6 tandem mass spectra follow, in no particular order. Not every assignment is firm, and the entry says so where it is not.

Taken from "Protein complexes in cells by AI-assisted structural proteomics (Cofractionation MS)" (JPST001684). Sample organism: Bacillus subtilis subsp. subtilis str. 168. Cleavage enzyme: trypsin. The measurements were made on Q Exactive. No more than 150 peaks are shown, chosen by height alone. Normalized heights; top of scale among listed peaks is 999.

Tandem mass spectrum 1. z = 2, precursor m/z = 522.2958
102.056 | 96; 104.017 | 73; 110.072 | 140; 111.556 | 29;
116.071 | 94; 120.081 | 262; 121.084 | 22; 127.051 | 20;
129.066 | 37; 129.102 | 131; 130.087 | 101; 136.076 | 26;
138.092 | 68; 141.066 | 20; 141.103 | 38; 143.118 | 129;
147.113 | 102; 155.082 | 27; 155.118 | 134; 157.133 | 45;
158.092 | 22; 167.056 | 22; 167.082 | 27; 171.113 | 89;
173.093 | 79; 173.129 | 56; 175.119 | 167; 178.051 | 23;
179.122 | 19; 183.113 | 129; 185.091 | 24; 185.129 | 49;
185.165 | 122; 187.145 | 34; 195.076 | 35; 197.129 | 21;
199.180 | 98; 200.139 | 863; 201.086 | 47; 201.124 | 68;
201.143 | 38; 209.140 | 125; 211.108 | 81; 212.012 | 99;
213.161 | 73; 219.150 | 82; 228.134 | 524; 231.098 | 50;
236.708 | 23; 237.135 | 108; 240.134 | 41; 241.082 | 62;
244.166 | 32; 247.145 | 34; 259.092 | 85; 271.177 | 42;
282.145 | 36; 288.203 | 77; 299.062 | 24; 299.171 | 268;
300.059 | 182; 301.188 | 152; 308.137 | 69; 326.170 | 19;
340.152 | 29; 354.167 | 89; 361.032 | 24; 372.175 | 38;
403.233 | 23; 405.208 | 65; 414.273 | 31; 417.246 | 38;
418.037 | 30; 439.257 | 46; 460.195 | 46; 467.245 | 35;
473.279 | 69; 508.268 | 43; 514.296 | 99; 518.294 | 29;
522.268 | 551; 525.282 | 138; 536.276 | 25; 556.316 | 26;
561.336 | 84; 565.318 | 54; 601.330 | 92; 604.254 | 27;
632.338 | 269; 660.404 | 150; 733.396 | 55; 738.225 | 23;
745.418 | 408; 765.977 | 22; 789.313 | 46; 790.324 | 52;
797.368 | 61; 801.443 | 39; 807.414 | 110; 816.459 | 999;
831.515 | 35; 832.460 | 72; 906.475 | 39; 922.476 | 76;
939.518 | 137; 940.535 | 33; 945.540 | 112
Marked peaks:
y1	175.119
y3	405.208
y4	518.294
y5	632.338
y6	745.418
y7	816.459
b2	228.134
b3	299.171
y1-NH3	158.092
b2-NH3	211.108
b3-NH3	282.145
a2	200.139
a3	271.177
a2 isotope	201.143
Assignment: NLALNIE(+14.02)SR, probability 0.90
Molecular formula: C44H78N14O15
Theoretical neutral mass: 1042.5771 Da
Precursor error: -0.1 ppm
Intensity explained: 37%
Protein match: 6-phosphogluconate dehydrogenase, NADP(+)-dependent, decarboxylating (gndA, P80859)

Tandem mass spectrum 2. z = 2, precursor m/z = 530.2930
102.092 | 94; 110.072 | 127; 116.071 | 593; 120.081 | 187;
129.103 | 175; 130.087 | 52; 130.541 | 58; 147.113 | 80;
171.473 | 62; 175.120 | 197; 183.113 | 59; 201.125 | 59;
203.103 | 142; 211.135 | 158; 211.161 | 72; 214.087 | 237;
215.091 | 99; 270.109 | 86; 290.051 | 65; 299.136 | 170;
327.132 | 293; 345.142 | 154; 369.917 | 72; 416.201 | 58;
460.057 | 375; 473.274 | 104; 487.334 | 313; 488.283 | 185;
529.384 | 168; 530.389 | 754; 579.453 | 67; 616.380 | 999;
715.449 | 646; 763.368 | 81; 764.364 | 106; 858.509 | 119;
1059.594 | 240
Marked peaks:
y1	147.113
y4	487.334
y5	616.380
y6	715.449
y7	858.509
y8 2+	473.274
b4	345.142
y1-H2O	129.103
y1-NH3	130.087
b4-H2O	327.132
Assignment: GGSE(+14.02)VEALRK, probability 0.90
Molecular formula: C44H78N14O16
Theoretical neutral mass: 1058.5720 Da
Precursor error: -0.5 ppm
Intensity explained: 39%
Protein match: Small ribosomal subunit protein uS3 (rpsC, P21465)

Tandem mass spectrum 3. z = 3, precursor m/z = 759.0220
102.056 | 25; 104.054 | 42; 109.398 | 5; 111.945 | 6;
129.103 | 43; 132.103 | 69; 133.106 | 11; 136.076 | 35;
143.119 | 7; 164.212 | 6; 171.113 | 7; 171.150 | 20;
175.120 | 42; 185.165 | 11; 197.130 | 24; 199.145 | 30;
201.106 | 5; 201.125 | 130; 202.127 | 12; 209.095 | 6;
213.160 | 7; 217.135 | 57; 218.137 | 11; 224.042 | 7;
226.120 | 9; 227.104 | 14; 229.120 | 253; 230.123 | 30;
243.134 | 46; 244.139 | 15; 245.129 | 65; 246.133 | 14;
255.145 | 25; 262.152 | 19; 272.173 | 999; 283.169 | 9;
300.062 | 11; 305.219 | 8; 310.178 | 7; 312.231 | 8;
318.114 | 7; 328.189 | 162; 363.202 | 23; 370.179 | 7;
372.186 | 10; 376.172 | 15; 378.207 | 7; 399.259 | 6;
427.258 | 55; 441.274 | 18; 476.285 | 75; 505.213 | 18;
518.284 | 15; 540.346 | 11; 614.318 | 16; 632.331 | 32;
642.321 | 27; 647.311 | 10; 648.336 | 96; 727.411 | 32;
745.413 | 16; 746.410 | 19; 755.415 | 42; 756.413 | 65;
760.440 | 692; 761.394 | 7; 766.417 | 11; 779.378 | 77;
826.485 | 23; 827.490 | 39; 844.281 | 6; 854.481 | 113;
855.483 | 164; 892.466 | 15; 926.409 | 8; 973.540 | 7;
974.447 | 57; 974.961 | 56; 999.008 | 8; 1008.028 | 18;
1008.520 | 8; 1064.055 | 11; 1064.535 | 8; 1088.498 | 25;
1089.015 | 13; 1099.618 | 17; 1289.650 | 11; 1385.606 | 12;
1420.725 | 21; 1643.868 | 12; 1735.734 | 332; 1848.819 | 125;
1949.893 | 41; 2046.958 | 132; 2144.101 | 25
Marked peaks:
y1	175.120
y2	262.152
y3	363.202
y4	476.285
y6	648.336
y7	779.378
y8	892.466
y15	1735.734
y16	1848.819
y17 2+	974.447
y18	2046.958
y19 2+	1088.498
b2	229.120
b3	328.189
b4	427.258
b5	540.346
y2-NH3	245.129
b3-H2O	310.178
a2	201.125
internal VV-CO	171.150
internal VI-CO	185.165
internal VV	199.145
internal VI	213.160
internal VVI	312.231
internal EVVI	441.274
Imm-E	102.056
Imm-M	104.054
Imm-Y	136.076
a2 isotope	202.127
b2 isotope	230.123
y2-NH3 isotope	246.133
Assignment: VEVVIPEEYMGDIMGDITSR and a sodium ion in place of a proton (+21.982 Da), position not fixed by the fragments, probability 0.90
Protein match: Elongation factor G (fusA, P80868)

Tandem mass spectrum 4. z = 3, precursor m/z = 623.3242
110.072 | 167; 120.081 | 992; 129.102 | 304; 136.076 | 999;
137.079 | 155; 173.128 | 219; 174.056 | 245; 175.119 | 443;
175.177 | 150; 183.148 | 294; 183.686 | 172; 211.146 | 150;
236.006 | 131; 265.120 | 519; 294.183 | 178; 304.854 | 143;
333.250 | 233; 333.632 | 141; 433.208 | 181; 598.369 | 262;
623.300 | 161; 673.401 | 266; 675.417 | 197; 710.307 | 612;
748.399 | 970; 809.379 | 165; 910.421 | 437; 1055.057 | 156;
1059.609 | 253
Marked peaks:
y1	175.119
y3	433.208
y5	710.307
y6	809.379
y7	910.421
b6	748.399
internal PL-CO	183.148
internal PL	211.146
Imm-F	120.081
Imm-Y	136.076
Imm-Y isotope	137.079
Assignment: KPLDFFPLTVNYEER, probability 0.90
Molecular formula: C88H130N20O25
Theoretical neutral mass: 1866.9516 Da
Precursor error: -0.4 ppm
Intensity explained: 58%
Protein match: Polyribonucleotide nucleotidyltransferase (pnp, P50849)

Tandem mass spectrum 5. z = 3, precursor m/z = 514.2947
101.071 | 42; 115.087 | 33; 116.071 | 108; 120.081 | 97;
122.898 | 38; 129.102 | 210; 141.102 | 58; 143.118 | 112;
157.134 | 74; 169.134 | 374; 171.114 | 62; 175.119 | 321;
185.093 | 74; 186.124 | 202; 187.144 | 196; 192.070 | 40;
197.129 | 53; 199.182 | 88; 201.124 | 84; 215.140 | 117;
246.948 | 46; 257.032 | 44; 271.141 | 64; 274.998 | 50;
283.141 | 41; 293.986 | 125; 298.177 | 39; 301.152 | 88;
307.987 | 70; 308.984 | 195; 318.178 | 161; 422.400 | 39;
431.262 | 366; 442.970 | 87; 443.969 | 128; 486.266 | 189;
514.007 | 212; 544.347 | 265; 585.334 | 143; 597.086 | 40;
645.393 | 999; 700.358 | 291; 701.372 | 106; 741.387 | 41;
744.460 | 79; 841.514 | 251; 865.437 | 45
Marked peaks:
y1	175.119
y2	318.178
y3	431.262
y4	544.347
y5	645.393
y6	744.460
y7	841.514
b5	486.266
b6	585.334
b7	700.358
y2-NH3	301.152
internal PV-CO	169.134
internal KG	186.124
internal TL-CO	187.144
internal PV	197.129
internal VT	201.124
internal TL	215.140
internal GNV	271.141
internal PVT	298.177
Assignment: SKGNVVDPVTLIE(+14.02)R, probability 0.90
Molecular formula: C67H117N19O22
Theoretical neutral mass: 1539.8621 Da
Precursor error: +0.1 ppm
Intensity explained: 65%
Protein match: Methionine--tRNA ligase (metG, P37465)

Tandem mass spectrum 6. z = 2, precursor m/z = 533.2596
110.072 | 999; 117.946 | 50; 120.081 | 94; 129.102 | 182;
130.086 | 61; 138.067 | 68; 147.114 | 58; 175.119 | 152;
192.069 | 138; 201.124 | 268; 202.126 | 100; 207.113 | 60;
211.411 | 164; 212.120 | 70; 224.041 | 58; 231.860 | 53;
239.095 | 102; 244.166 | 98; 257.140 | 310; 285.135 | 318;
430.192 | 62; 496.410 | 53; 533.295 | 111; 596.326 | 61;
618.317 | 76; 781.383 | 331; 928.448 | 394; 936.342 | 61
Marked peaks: none
Assignment: unidentified